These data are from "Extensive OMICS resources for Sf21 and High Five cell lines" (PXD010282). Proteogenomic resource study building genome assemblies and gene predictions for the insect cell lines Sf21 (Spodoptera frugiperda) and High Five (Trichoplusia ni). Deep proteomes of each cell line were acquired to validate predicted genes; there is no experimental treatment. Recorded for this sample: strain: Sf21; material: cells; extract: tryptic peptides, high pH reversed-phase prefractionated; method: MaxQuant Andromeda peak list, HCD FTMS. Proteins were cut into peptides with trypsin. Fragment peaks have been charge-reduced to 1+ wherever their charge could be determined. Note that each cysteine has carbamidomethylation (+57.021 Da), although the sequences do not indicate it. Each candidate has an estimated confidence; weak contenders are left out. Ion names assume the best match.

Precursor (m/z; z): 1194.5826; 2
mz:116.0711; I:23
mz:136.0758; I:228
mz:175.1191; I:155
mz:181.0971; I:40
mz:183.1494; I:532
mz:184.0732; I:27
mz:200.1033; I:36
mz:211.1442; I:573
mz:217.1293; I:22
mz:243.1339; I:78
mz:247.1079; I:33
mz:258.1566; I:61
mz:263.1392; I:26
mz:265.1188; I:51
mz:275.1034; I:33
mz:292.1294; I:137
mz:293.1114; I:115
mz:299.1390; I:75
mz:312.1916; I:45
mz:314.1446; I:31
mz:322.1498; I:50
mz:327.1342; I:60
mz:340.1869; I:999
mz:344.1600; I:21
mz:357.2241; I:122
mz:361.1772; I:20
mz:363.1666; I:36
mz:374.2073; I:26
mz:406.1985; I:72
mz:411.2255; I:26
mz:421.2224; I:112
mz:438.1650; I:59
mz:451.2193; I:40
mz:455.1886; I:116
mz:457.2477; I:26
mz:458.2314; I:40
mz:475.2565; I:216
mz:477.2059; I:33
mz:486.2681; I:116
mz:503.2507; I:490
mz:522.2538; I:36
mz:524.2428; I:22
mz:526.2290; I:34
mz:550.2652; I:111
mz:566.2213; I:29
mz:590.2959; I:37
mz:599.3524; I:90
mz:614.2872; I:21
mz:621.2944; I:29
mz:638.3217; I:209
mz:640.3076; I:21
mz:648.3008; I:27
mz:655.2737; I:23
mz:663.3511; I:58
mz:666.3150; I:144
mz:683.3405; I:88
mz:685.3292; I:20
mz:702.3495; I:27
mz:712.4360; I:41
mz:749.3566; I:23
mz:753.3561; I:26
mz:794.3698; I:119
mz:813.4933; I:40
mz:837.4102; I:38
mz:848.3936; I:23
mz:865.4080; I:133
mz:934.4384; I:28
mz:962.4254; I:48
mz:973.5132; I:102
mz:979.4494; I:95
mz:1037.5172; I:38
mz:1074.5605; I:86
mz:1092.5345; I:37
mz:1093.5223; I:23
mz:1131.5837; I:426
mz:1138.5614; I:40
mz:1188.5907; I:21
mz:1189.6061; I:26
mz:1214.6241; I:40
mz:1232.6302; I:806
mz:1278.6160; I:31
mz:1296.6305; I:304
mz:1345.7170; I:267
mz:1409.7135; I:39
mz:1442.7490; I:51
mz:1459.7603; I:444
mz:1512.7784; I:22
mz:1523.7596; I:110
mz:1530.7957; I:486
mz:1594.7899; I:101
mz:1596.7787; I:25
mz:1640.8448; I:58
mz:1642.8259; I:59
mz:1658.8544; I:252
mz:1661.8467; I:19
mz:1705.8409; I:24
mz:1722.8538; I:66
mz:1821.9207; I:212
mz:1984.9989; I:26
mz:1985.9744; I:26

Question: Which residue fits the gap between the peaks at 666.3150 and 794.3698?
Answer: The distance between the peaks is 128.0548, which fits the residue mass of glutamine (Q), 128.0586.

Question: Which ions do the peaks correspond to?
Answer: 175.1191 y1+ +R, 421.2224 y3+ +VM(ox), 550.2652 y4+ +E, 663.3511 y5+ +L, 1037.5172 y8+ +CTL, 1138.5614 y9+ +T, 1296.6305 y11+ +TG, 1409.7135 y12+ +I, 1523.7596 y13+ +N, 1594.7899 y14+ +A, 1722.8538 y15+ +Q, 211.1442 b2+ +PL, 340.1869 b3+ +E, 503.2507 b4+ +Y, 666.3150 b5+ +Y, 794.3698 b6+ +Q, 865.4080 b7+ +A, 979.4494 b8+ +N, 1092.5345 b9+ +I, 258.1566 y2-CH4SO+, 357.2241 y3-CH4SO+, 486.2681 y4-CH4SO+, 599.3524 y5-CH4SO+, 712.4360 y6-CH4SO+, 973.5132 y8-CH4SO+, 1074.5605 y9-CH4SO+, 1131.5837 y10-CH4SO+, 1232.6302 y11-CH4SO+, 1278.6160 y11-H2O+, 640.3076 y11-NH3++, 1345.7170 y12-CH4SO+, 1459.7603 y13-CH4SO+, 1530.7957 y14-CH4SO+, 1658.8544 y15-CH4SO+, 1705.8409 y15-NH3+, 1821.9207 y16-CH4SO+, 648.3008 b5-H2O+, 962.4254 b8-NH3+, 183.1494 a2+, 312.1916 a3+, 475.2565 a4+, 638.3217 a5+, 837.4102 a7+, 200.1033 internal QA, 243.1339 internal LE, 265.1188 internal EY-CO, 275.1034 internal EY-H2O, 292.1294 internal YQ, 293.1114 internal EY, 299.1390 internal YY-CO, 314.1446 internal QAN, 327.1342 internal YY, 363.1666 internal YQA, 406.1985 internal LEY, 477.2059 internal YQAN, 526.2290 internal YYQA, 136.0758 immonium Y

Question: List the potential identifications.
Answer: PLEYYQANITGTCTLLEVM(ox)R
Chance of being right: 99%

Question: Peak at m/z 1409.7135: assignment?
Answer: Ion y12+ is the peak at m/z 1409.7135: the last 12 residues (ITGTCTLLEVMR), charge 1+.